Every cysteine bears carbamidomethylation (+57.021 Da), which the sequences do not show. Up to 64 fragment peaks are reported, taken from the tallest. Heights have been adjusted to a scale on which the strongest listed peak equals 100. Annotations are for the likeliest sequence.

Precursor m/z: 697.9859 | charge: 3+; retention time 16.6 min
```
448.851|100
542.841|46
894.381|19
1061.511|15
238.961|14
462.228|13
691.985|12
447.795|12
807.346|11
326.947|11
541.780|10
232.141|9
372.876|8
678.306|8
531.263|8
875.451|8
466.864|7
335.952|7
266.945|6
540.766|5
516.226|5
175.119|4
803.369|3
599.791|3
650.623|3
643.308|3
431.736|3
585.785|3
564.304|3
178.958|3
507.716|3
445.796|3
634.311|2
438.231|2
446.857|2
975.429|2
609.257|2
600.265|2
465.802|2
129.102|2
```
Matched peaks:
- 175.119: y1 +R
- 232.141: y2 +G
- 462.228: y4 +TE
- 678.306: y6 +TD
- 807.346: y7 +E
- 894.381: y8 +S
- 516.226: y9(2+) +H
- 609.257: y11(2+) +AD
- 975.429: y18(2+)
- 564.304: b6
- 875.451: b9 +PVD
- 438.231: b9(2+)
- 1061.511: b11 +AD
- 531.263: b11(2+)
- 599.791: b12(2+) +H
- 643.308: b13(2+) +S
- 507.716: y9-17(2+)
- 634.311: b13-18(2+)
- 691.985: precursor-18(3+)
Proposed sequence: AAGAHRPVDADHSETDTEGR - 0.99
Molecular formula: C83H130N30O34
Calculated mass: 2090.9366 Da
Precursor error: -0.3 ppm
Explained intensity: 34%
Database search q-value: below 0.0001
Observed mass: 2090.936 Da
Order taken from the database: G3-R6, P7-D9, A10-D11, T15-D16, T17-E18

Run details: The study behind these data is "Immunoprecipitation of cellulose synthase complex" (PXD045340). The sample was taken from Arabidopsis thaliana. Sample conditions: material: seedlings; genotype: expressing LTi6b-GFP; treatment: control bait LTi6b-GFP; time: 10 days old; extract: GFP-Trap immunoprecipitation, on-bead trypsin digest. The proteins were cleaved with trypsin. Fragmentation: HCD; instrument: Q Exactive.